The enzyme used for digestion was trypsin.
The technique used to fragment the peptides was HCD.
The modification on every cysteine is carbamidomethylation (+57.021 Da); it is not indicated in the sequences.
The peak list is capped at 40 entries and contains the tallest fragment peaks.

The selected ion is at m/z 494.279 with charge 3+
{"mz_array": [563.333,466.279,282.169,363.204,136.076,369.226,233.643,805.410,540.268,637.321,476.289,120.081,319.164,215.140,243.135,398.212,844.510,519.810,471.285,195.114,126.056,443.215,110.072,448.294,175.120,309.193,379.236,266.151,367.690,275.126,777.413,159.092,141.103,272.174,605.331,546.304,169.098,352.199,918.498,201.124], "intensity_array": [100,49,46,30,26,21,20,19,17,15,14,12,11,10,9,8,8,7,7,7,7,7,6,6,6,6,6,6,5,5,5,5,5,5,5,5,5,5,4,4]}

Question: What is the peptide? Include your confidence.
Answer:
* LEEAPPPALPPPPR, 99%

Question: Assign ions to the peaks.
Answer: 141.10 = int(AP-CO) | 169.10 = int(AP) | 175.12 = y1 | 195.11 = int(PP) | 215.14 = a2 | 233.64 = y4++ | 243.14 = b2 | 266.15 = int(APP) | 272.17 = y2 | 282.17 = y5++ | 352.20 = y3-NH3 | 363.20 = int(APPP) | 369.23 = y3 | 379.24 = int(PPAL) | 443.22 = b4 | 466.28 = y4 | 471.29 = y9++ | 476.29 = int(PPPAL) | 519.81 = y10++ | 540.27 = b5 | 546.30 = y5-NH3 | 563.33 = y5 | 637.32 = b6 | 777.41 = a8 | 805.41 = b8 | 844.51 = y8 | 918.50 = b9

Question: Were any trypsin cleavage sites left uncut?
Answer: Zero.

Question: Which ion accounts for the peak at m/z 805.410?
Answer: m/z 805.410, ion b8, the first 8 residues (LEEAPPPA), charge 1+.

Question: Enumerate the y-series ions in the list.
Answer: y1, y2, y3, y4, y5, y8, y9 and y10.

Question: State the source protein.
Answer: Muscarinic acetylcholine receptor M4 (CHRM4, P08173), residues 272 to 285.